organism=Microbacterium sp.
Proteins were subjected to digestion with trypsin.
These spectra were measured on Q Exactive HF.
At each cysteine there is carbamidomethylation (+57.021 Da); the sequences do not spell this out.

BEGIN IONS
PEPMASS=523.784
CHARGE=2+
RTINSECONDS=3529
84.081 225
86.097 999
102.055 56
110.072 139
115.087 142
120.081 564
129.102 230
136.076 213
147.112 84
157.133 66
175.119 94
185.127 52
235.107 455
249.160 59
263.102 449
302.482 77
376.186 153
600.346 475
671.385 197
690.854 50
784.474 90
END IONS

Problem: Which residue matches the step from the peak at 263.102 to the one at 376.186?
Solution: The gap amounts to 113.084; the matching residue is leucine or isoleucine (L/I) at residue mass 113.084.

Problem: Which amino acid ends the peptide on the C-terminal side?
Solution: Arginine, i.e. R.

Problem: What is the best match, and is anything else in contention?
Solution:
#1 DFLAPSLQR, almost certain, 99%

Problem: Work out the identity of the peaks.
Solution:
y1	175.119
y5	600.346
y6	671.385
y7	784.474
b2	263.102
b3	376.186
a2	235.107
int. LA-28	157.133
int. LA	185.127
immonium L/I	86.097
immonium F	120.081

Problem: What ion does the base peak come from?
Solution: For m/z 86.097, the assignment is immonium L/I: the immonium ion of leucine or isoleucine.

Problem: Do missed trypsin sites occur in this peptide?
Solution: None.

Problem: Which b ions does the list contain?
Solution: b2 and b3.

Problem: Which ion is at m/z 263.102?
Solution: The peak at m/z 263.102 is the ion b2, which here means the first 2 residues (DF), charge 1+.